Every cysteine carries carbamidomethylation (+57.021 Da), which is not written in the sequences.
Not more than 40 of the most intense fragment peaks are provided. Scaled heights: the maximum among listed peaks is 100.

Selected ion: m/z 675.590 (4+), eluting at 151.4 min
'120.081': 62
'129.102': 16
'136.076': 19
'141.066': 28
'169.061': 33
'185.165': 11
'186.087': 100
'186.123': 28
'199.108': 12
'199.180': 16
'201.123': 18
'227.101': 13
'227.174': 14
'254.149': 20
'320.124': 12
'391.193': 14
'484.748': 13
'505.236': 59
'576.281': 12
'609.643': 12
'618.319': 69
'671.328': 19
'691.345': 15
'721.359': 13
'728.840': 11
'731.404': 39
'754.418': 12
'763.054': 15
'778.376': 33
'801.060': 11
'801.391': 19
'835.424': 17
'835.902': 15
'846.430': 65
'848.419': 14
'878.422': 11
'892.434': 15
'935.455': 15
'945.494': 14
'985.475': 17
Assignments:
- 391.193: y3
- 505.236: y4
- 618.319: y5
- 731.404: y6
- 846.430: y7
- 945.494: y8
- 935.455: y17++
- 801.060: y22+++
- 186.087: b2
- 169.061: b2-NH3
- 671.328: precursor-NH3++++
- 199.180: int. II-CO
- 201.123: int. SL
- 227.174: int. II
- 320.124: int. DGF
- 120.081: Imm-F
- 801.391: y22+++ iso1
Candidate: ANIDGFLVGGASLKPEFVDIINSRE plus a potassium ion in place of a proton (+37.956 Da), site not determined
Match confidence: low
Observed mass: 2698.331 Da

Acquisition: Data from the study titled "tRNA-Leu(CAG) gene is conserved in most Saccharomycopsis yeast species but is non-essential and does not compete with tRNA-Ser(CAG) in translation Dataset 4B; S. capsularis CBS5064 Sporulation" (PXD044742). The material is from Saccharomycopsis capsularis. The study asks whether the conserved tRNA-Leu(CAG) gene of Saccharomycopsis yeasts causes CUG codons to be read as leucine as well as serine, particularly in meiosis and sporulation genes. This dataset holds shotgun proteomics of sporulating Saccharomycopsis capsularis strain CBS 5064 cultures, searched for CUG-site amino acid identity. Sample conditions: strain: CBS 5064; material: cells; treatment: sporulation conditions; medium: YM agar; time: 24 days at 25 °C. Proteins were proteolysed with trypsin. Peptides were fragmented with HCD and the spectra were recorded on Q Exactive.